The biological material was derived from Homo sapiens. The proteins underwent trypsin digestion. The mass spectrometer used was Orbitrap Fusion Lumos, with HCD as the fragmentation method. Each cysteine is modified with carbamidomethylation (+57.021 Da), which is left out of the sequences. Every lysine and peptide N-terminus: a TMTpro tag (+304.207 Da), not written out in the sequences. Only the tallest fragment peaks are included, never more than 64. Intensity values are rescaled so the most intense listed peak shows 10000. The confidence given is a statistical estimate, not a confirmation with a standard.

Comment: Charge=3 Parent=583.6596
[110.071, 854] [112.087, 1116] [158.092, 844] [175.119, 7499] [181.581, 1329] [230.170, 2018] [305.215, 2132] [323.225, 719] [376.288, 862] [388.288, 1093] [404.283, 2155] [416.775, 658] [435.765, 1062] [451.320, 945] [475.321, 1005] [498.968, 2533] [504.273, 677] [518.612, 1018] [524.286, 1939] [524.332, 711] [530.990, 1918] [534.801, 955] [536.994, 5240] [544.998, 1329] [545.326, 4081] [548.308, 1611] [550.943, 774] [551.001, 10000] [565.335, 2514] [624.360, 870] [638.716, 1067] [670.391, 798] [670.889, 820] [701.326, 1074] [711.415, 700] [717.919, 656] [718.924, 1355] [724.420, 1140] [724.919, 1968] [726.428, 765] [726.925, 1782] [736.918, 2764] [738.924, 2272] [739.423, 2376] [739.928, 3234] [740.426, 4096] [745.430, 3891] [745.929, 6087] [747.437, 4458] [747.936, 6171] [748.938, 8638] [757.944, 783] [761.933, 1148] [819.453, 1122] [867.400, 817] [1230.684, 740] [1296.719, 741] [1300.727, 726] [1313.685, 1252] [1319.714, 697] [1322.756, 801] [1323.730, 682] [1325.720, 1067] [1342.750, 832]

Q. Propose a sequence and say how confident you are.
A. VAQSES(ph)KRR
Confidence: 95%

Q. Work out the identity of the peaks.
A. 112.087 (immonium R-NH3), 158.092 (y1-NH3), 175.119 (y1), 305.215 (tag ion), 376.288 (a1), 404.283 (b1), 416.775 (y4-H3PO4++), 475.321 (b2), 551.001 (p-H3PO4+++), 624.360 (y8-H3PO4++), 819.453 (b5)

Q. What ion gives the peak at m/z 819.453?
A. The peak at m/z 819.453 is the ion b5, which here means the first 5 residues (VAQSE), charge 1+.